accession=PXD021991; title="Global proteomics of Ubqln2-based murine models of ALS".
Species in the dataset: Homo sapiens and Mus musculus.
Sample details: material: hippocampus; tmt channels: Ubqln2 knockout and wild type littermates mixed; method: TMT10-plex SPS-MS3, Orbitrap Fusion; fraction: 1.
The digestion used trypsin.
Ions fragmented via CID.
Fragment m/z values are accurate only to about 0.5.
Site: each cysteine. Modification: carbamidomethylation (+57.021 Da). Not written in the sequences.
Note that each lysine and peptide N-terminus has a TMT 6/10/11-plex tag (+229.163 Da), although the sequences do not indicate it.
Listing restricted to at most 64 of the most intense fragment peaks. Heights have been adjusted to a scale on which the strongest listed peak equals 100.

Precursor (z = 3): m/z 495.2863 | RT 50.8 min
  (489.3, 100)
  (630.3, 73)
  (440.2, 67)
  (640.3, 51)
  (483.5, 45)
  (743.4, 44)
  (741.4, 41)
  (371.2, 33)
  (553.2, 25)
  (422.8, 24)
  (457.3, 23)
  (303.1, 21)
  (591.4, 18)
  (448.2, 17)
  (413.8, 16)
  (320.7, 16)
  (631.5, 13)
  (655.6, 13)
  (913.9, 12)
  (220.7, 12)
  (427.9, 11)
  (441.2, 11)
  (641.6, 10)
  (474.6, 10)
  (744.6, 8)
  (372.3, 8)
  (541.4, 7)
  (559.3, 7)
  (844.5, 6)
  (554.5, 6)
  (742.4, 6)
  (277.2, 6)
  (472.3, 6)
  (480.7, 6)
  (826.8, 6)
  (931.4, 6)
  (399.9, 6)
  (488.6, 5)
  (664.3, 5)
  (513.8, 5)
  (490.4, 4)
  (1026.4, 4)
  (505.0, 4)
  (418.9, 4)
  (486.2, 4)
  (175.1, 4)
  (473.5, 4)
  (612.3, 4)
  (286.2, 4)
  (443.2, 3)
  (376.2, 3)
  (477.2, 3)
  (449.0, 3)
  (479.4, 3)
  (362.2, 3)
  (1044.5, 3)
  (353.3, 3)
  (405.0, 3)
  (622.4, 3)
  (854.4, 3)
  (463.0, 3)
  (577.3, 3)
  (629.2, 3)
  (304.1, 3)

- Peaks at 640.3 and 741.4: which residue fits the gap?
  The residue matching the gap of 101.1 is threonine (T), residue mass 101.0.

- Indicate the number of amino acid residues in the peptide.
  11 residues.

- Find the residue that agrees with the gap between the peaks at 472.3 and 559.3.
  The spacing comes out at 87.0. That corresponds to serine (S), residue mass 87.0.

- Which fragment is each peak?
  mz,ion
175.1,y1
220.7,y3^2+
277.2,y4^2+
303.1,y2
320.7,y5^2+
371.2,y6^2+
413.8,b6-H2O^2+
422.8,b6^2+
427.9,y7^2+
440.2,y3
441.2,y3 iso1
457.3,b7-H2O^2+
472.3,b2
489.3,precursor-H2O^3+
541.4,b3-H2O
553.2,y4
559.3,b3
591.4,b9^2+
612.3,b4-H2O
630.3,b4
640.3,y5
655.6,b10^2+
741.4,y6
742.4,y6 iso1
743.4,b5
744.6,b5 iso1
844.5,b6
854.4,y7
931.4,b7
1044.5,b8

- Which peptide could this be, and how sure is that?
  IESALTSLHQR [99%]